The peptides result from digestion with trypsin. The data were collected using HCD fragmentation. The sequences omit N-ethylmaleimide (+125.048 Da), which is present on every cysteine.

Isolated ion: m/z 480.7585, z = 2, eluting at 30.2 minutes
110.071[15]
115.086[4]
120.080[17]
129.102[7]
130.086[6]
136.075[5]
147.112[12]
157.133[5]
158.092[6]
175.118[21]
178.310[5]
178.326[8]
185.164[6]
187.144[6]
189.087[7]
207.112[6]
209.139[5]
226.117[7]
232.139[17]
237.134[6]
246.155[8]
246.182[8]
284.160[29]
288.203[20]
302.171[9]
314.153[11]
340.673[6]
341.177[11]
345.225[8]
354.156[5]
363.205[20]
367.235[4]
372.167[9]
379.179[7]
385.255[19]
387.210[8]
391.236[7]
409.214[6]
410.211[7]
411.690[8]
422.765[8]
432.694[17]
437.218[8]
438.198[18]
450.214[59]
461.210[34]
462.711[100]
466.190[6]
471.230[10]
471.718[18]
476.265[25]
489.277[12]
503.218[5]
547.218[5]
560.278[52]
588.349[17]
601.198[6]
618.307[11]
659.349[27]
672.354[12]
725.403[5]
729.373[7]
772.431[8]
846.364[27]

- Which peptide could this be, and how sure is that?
    STLVVGGDGR (prob. 0.99)

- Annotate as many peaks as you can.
  158.092: y1-NH3; 175.118: y1; 189.087: b2; 232.139: y2; 284.160: b3-H2O; 302.171: b3; 461.210: y5; 560.278: y6; 659.349: y7; 729.373: b8; 772.431: y8